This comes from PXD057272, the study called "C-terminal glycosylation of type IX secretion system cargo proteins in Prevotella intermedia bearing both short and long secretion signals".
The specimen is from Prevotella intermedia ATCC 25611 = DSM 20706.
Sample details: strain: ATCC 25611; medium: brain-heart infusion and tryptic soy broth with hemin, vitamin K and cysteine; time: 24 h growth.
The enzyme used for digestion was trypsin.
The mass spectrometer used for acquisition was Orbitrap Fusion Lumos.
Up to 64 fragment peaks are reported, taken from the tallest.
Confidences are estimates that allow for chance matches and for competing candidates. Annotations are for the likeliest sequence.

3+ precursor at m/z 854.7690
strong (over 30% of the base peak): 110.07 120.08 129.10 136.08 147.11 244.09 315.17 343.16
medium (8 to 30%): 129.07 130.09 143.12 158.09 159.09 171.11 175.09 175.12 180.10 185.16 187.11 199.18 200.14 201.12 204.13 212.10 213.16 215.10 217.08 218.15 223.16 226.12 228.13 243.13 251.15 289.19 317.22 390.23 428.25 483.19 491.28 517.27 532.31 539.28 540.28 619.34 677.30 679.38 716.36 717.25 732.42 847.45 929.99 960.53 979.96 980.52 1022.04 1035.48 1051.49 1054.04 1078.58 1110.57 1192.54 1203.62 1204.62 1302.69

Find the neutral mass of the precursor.
It is 2561.285 Da, since (m/z − 1.00728) × 3 gives that value.

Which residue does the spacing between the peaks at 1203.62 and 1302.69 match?
The separation is 99.07, consistent with valine (V) at residue mass 99.07.

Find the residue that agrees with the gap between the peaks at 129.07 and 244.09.
Gap: 115.02 | Match: aspartate (D) | Residue mass: 115.03

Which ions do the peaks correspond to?
147.11 y1, 218.15 y2, 289.19 y3, 390.23 y4, 491.28 y5, 619.34 y6, 732.42 y7, 847.45 y8, 960.53 y9, 1203.62 y11, 1302.69 y12, 929.99 y17²⁺, 980.52 y18²⁺, 1054.04 y19²⁺, 1110.57 y20²⁺, 129.07 b2, 244.09 b3, 343.16 b4, 129.10 y1-H2O, 130.09 y1-NH3, 200.14 y2-H2O, 201.12 y2-NH3, 187.11 y4-NH3²⁺, 1022.04 y19-CH4SO²⁺, 1078.58 y20-CH4SO²⁺, 539.28 b6-CH4SO, 315.17 a4, 1204.62 y11 13C

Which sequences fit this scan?
GADVLM[Oxidation]TSLNNKVNELDIQTTAAK (0.90)

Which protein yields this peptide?
MCE family protein (CTM62_08490, A0A2D3L877), residues 236 to 259 (not unique: other genes encoding it, 1).